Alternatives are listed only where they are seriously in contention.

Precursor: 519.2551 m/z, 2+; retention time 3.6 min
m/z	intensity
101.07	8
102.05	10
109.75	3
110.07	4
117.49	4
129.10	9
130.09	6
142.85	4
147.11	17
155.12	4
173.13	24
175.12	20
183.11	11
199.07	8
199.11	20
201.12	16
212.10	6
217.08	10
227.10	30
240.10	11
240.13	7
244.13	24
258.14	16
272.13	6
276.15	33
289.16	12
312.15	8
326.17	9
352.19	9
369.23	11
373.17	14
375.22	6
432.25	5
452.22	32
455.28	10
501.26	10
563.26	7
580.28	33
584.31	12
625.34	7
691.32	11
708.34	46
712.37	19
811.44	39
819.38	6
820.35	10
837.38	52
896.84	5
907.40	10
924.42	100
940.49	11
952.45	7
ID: LSEQQYNR
Est. probability: 0.99
Mods: none; Molecular formula: C43H68N14O16; Calculated monoisotopic mass: 1036.4938 Da; Intensity explained: 52%; Bonds covered: 7 of 7; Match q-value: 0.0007; Precursor neutral mass: 1036.496 Da; Residues whose order the peaks leave open: none
Peak annotations:
Imm-Q: 101.07
Imm-E: 102.05
a2: 173.13
y1: 175.12
b2-H2O: 183.11
SE-H2O internal: 199.07
b2: 201.12
SE internal: 217.08
y2-NH3: 272.13
y2: 289.16
b3-H2O: 312.15
y3: 452.22
y4-NH3: 563.26
y4: 580.28
y5: 708.34
y6-H2O: 819.38
y6: 837.38
y7-NH3: 907.40
y7: 924.42

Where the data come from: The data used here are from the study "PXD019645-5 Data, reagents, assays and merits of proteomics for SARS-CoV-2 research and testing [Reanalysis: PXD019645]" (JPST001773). The digesting enzyme was trypsin. MS used: Orbitrap Fusion Lumos.